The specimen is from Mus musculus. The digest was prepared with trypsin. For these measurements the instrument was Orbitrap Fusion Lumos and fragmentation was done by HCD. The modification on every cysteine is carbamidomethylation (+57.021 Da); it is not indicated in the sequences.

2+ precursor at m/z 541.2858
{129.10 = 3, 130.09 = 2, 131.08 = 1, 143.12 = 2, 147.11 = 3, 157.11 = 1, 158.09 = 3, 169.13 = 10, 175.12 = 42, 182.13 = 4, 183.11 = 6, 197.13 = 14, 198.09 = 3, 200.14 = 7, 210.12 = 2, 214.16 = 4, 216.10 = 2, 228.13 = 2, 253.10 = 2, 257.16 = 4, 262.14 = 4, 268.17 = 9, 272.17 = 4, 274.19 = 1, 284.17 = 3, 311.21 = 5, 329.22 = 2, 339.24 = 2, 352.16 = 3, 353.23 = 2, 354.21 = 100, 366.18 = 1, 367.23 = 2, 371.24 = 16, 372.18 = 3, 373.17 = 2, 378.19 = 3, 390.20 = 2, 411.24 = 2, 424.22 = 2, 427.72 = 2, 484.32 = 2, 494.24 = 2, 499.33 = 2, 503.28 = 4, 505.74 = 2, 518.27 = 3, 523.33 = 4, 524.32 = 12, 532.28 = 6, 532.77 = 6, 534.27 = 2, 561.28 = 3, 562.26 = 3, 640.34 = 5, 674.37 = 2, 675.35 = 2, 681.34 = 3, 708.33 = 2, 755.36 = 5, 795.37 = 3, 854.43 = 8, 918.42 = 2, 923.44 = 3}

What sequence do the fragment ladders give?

A precursor at m/z 541.2858 with charge 2+ means a neutral mass of 1080.557 Da.

Starting from water plus a proton (19.018), the y series reads from the C-terminus:
y1 147.11: +128.09 = K
y2 262.14: +115.03 = D
y3 390.20: +128.06 = Q
y4 503.28: +113.08 = L/I
y5 640.34: +137.06 = H
y6 755.36: +115.02 = D
y7 854.43: +99.07 = V
Difference between MH+ and the last y ion: 227.13 = possibly A + R, or L/I + N, or Q + V (order not shown)

Combined: [227.13]VDHLQDK. These steps give only the mass of each gap. Mass does not tell L from I, so L stands for either.

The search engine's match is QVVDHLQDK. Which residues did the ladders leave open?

227.13: QV, 227.127 by calculation
The whole peptide comes to 1080.556 Da, against 1080.557 measured.

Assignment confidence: almost certain
Interpreted peaks:
m/z 129.10: y(1)-H2O
m/z 130.09: y(1)-NH3
m/z 147.11: y(1)
m/z 200.14: a(2)
m/z 210.12: b(2)-H2O
m/z 228.13: b(2)
m/z 262.14: y(2)
m/z 352.16: int(VDH)
m/z 366.18: int(DHL)
m/z 372.18: y(3)-H2O
m/z 373.17: y(3)-NH3
m/z 378.19: y(6)++
m/z 390.20: y(3)
m/z 424.22: b(4)-H2O
m/z 427.72: y(7)++
m/z 494.24: int(DHLQ)
m/z 503.28: y(4)
m/z 532.28: p-H2O++
m/z 532.77: p-NH3++
m/z 561.28: b(5)-H2O
m/z 562.26: b(5)-NH3
m/z 640.34: y(5)
m/z 674.37: b(6)-H2O
m/z 675.35: b(6)-NH3
m/z 755.36: y(6)
m/z 854.43: y(7)
m/z 918.42: b(8)-NH3